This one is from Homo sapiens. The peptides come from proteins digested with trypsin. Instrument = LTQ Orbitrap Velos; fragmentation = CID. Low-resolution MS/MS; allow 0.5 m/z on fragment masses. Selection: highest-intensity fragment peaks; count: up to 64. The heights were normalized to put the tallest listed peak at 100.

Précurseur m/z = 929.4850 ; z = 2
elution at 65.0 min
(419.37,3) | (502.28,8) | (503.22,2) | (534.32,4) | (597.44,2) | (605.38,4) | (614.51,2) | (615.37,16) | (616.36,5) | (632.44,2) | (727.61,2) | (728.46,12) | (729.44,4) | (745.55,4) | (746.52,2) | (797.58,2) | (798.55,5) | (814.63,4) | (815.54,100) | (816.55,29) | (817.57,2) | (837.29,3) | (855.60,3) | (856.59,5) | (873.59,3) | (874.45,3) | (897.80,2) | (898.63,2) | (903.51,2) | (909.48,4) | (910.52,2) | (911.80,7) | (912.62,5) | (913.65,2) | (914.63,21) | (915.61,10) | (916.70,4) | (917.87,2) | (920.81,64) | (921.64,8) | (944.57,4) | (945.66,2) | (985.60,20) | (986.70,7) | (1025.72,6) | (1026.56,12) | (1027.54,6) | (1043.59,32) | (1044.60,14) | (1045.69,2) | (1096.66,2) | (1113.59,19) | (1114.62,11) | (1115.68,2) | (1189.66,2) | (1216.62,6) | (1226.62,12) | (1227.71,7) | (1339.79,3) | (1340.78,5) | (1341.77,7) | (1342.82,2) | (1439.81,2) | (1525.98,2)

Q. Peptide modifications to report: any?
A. Yes; a heavy SILAC label on R17.

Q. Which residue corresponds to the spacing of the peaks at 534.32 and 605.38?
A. They sit 71.06 apart, and that matches alanine (A) (residue mass 71.04).

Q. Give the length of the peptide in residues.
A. It has 17 residues.

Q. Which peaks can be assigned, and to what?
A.
815.54 y7
920.81 parent-H2O^2
1043.59 b10
816.55 y7+i
914.63 y8
985.60 y9
1113.59 y10
615.37 b6-NH3
1044.60 b10+i
728.46 b7-NH3
1226.62 y11
1026.56 b10-NH3
1114.62 y10+i
915.61 y8+i
502.28 b5-NH3
1227.71 y11+i
986.70 y9+i
1025.72 b10-H2O
1027.54 b10-NH3+i
616.36 b6-NH3+i
798.55 y7-NH3
534.32 y4
605.38 y5
944.57 b9
745.55 b7
729.44 b7-NH3+i
1339.79 y12
419.37 y3
873.59 b8
855.60 b8-H2O
945.66 b9+i
727.61 b7-H2O
1096.66 y10-NH3
503.22 b5-NH3+i
797.58 y7-H2O
1439.81 b14
632.44 b6
746.52 b7+i

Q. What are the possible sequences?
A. QGFGELLQAVPLADSFR(+10)
Match confidence: 0.99
Competing matches: none close

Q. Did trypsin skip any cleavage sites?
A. There are none.

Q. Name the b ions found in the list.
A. b6, b7, b8, b9, b10 and b14.